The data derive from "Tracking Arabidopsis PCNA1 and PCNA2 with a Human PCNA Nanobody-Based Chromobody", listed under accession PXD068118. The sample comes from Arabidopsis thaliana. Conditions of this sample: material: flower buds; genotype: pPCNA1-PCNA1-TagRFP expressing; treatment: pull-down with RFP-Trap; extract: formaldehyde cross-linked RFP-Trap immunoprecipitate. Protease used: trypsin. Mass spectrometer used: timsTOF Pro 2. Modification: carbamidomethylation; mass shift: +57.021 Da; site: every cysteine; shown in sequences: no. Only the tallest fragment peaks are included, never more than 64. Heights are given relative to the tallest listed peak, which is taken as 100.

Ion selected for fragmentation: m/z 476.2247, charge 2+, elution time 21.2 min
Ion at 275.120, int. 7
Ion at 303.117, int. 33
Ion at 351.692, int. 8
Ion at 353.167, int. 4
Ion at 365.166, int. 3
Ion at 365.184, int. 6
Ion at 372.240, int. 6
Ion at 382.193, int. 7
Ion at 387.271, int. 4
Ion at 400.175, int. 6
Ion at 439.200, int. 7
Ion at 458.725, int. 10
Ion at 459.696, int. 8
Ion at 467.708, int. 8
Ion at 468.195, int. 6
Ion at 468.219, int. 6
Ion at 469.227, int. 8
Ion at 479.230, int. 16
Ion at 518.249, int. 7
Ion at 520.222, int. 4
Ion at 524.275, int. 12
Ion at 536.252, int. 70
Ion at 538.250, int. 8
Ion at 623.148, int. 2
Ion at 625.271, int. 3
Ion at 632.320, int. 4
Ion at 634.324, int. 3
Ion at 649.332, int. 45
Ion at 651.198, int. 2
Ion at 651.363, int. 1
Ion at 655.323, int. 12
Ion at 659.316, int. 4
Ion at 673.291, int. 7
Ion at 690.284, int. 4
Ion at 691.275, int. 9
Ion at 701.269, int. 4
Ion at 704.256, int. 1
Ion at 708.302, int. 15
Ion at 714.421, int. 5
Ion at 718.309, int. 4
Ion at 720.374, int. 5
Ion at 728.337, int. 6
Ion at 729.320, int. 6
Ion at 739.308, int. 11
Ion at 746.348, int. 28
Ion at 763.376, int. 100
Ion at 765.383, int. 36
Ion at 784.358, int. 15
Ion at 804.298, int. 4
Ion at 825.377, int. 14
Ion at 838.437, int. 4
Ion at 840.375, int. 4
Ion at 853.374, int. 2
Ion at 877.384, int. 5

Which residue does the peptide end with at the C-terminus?
K, lysine.

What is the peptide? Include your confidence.
GMNLGNMSK [99%]

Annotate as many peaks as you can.
mz,ion
763.376,y7
536.252,y5
649.332,y6
303.117,b3
746.348,y7-NH3
479.230,y4
467.708,prec-NH3++
518.249,y5-H2O
275.120,a3
439.200,y8-NH3++
382.193,y7++
365.184,y3
877.384,y8-NH3
701.269,b7-NH3
718.309,b7

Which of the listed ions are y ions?
y3, y4, y5, y6 and y7.

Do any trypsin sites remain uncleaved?
Missed cleavages: none.

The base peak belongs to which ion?
What appears at m/z 763.376 is y7, namely the last 7 residues (NLGNMSK), charge 1+.

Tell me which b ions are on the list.
b3 and b7.